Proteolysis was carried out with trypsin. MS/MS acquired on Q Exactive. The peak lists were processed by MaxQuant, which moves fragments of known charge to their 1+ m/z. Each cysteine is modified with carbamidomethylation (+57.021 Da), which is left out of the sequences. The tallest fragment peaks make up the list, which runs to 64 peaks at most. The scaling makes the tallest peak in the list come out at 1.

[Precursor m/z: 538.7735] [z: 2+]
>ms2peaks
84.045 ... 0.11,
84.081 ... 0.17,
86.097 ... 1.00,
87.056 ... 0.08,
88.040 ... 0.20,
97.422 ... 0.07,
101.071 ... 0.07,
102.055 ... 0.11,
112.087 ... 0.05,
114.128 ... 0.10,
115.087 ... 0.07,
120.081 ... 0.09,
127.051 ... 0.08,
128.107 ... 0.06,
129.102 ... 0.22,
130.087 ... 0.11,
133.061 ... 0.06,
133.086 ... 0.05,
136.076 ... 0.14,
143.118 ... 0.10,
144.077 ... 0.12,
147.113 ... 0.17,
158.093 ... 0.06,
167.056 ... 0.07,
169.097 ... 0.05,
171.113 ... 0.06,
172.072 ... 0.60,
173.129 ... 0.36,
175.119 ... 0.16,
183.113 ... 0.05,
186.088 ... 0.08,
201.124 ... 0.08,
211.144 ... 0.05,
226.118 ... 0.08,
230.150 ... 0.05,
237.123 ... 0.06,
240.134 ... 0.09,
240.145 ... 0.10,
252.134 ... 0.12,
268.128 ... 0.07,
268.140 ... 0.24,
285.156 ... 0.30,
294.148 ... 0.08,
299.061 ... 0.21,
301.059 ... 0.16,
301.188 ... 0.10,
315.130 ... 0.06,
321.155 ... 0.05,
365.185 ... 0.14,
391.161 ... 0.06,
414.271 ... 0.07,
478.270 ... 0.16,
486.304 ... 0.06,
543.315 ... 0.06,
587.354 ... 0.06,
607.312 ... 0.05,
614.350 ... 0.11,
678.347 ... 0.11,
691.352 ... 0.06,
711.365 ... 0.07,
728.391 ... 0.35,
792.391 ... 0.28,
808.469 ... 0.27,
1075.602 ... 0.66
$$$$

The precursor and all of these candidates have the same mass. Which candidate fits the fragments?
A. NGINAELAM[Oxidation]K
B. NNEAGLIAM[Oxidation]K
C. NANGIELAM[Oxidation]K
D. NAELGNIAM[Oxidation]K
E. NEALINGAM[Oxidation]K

Candidate A, NGINAELAM[Oxidation]K. Looking at matched b and y ions, we get 9 for A, 4 for B, 6 for C, 6 for D and 4 for E.

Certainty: almost certain, 99%
Interpreted peaks: 84.045 = immonium E-H2O, 84.081 = immonium K-NH3, 86.097 = immonium L/I, 87.056 = a1, 102.055 = immonium E, 129.102 = y1-H2O, 130.087 = y1-NH3, 144.077 = a2, 147.113 = y1, 172.072 = b2, 230.150 = y2-CH4SO, 268.128 = b3-NH3, 285.156 = b3, 294.148 = y2, 301.188 = y3-CH4SO, 315.130 = internal-NAE, 365.185 = y3, 414.271 = y4-CH4SO, 478.270 = y4, 543.315 = y5-CH4SO, 607.312 = y5, 614.350 = y6-CH4SO, 678.347 = y6, 728.391 = y7-CH4SO, 792.391 = y7